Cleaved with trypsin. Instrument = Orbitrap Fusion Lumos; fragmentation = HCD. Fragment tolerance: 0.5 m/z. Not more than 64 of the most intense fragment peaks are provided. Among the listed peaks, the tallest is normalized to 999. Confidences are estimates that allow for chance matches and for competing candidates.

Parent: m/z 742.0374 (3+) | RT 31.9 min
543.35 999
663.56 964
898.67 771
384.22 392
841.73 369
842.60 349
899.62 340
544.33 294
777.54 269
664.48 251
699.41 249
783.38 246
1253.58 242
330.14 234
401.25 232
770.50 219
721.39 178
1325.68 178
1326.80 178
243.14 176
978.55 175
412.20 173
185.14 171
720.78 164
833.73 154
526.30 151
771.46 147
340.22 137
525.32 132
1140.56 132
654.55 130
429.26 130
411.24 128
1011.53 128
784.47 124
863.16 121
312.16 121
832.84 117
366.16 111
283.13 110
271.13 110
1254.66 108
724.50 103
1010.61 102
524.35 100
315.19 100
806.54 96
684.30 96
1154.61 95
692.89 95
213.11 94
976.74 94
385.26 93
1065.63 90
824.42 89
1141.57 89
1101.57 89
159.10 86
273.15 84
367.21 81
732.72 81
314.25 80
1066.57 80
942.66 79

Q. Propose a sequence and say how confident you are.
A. TGNGVLEIDPYSHAAGVPNQGK
Reliability: 99%

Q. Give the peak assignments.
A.
543.35: y5
663.56: y13²⁺
898.67: y17²⁺
841.73: b17²⁺ or y16²⁺
544.33: y5 M+1
777.54: y15²⁺
699.41: y7
330.14: b4
401.25: a5
770.50: y8
1325.68: y13
1326.80: y13 M+1
978.55: y10
412.20: b5-NH3
720.78: y14²⁺
526.30: y5-NH3
525.32: b6-NH3 or y5-H2O
429.26: b5
411.24: b5-H2O
312.16: b4-H2O
524.35: b6-H2O or y11-H2O²⁺
315.19: y3-NH3
976.74: y19²⁺
1065.63: y11
824.42: y9-NH3
159.10: b2
273.15: b3
314.25: y3-H2O

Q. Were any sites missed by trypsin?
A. None.

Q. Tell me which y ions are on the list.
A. y5, y7, y8, y10, y11, y13, y14, y15, y17 and y19.